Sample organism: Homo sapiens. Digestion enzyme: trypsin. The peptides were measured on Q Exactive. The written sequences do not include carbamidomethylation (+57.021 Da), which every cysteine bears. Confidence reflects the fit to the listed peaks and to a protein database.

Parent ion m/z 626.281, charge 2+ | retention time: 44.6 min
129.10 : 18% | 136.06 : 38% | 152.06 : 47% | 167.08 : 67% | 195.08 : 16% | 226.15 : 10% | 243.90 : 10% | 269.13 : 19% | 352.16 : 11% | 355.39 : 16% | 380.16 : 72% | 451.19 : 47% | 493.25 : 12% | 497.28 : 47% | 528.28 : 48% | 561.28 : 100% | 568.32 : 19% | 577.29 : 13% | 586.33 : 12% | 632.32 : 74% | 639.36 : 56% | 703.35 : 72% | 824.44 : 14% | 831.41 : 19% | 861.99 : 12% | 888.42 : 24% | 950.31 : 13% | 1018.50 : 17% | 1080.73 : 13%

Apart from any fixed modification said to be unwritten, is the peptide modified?
The answer is yes: phosphorylation on S2 and oxidation on M10.

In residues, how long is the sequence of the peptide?
Residues: 12.

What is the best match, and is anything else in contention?
  VS[Phospho]PGQAAPAM[Oxidation]AR (confident)

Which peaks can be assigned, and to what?
- y10++, 493.25
- y5-CH4SO, 497.28
- y5, 561.28
- y6-CH4SO, 568.32
- p-H3PO4++, 577.29
- y6, 632.32
- y7-CH4SO, 639.36
- y7, 703.35
- y9-CH4SO, 824.44
- y8, 831.41